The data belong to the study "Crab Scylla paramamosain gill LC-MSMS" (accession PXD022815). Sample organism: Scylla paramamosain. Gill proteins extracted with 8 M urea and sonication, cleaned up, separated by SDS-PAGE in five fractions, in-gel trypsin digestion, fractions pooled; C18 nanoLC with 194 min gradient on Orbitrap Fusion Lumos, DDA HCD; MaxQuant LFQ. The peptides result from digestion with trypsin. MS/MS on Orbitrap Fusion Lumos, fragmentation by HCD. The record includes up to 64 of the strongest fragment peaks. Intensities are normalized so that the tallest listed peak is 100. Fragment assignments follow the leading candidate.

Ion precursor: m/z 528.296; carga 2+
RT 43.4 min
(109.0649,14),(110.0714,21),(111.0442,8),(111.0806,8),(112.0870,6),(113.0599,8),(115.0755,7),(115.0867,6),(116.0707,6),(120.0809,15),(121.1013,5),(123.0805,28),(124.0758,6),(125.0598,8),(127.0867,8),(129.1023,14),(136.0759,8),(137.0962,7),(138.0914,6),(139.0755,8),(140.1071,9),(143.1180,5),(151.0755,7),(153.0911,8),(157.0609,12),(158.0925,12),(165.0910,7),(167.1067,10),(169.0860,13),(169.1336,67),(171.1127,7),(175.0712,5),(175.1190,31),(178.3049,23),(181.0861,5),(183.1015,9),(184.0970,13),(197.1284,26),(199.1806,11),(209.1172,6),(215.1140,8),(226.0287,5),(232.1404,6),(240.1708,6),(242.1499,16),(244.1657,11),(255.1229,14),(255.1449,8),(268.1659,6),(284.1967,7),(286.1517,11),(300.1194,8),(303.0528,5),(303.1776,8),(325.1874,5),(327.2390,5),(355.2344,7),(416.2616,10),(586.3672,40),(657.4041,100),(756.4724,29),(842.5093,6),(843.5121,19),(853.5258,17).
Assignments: 112.0870 imm R-NH3, 158.0925 y1-NH3, 175.0712 a2, 175.1190 y1, 215.1140 y2-NH3, 232.1404 y2, 242.1499 int. AGL, 268.1659 int. PVA, 284.1967 int. GLL, 286.1517 y3-NH3, 300.1194 b3, 303.1776 y3, 325.1874 int. PVAG, 355.2344 int. AGLL, 416.2616 y4, 586.3672 y6, 657.4041 y7, 756.4724 y8, 853.5258 y9
Best hit: SDPVAGLLAGR
ID confidence: 99%
Modifications: none; Formula: C45H78N14O15; Theoretical neutral mass: 1054.5771 Da; Explained intensity: 40%; Bonds covered: 8 of 10; Source protein: Laminin subunit beta-1 (O3P69_007682, A0AAW0UY27); Location: 751-761; Organism: Scylla paramamosain; Neutral mass: 1054.577 Da